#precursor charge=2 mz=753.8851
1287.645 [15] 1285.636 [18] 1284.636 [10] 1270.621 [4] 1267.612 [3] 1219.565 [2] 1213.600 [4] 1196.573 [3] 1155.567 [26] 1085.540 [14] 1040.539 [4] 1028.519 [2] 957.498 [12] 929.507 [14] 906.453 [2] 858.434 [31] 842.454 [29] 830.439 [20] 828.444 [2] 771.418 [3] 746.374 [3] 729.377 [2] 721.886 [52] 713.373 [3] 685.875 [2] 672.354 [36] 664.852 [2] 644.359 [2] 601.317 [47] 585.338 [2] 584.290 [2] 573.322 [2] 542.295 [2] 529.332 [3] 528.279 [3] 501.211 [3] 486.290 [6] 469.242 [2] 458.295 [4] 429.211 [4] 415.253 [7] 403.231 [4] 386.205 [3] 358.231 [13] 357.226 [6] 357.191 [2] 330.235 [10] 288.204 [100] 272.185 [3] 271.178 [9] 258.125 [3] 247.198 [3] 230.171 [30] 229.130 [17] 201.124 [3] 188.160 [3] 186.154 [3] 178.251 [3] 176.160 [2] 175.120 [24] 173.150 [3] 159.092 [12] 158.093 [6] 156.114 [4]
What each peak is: 158.093 (y1-17); 159.092 (W immonium); 175.120 (y1); 230.171 (intact tag); 258.125 (int(AW)); 271.178 (y2-17); 288.204 (y2); 330.235 (a1); 357.191 (int(AWV)); 358.231 (b1); 386.205 (y3-17); 403.231 (y3); 415.253 (b2); 458.295 (a3); 486.290 (b3); 573.322 (a4); 584.290 (b4-17); 585.338 (y5-64); 601.317 (b4); 644.359 (a5); 672.354 (b5); 721.886 (parent-64^2); 771.418 (y6-64); 830.439 (a6); 842.454 (y7-64); 858.434 (b6); 906.453 (y7); 929.507 (a7); 957.498 (b7); 1028.519 (y9-64); 1040.539 (b8-64); 1085.540 (y10-64); 1155.567 (b9-64); 1219.565 (b9)
Possible identities:
* [TMT6plex]-QGADAWVM[Oxidation]DLR 99%
PTMs: a TMT 6/10/11-plex tag on the N-terminus and oxidation on M8; Calculated monoisotopic mass: 1505.7500 Da; Share of listed intensity explained: 80%; Backbone bonds with an ion: 10 of 10; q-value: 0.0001; Order not shown by the fragments: none

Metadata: The sample comes from Desulfitobacterium hafniense DCB-2. The sample: strain: DCB-2; material: cells; extract: OFF-Gel peptide fraction; fraction: 01. The digestion used trypsin. Spectra were recorded on Orbitrap Fusion Lumos using HCD fragmentation.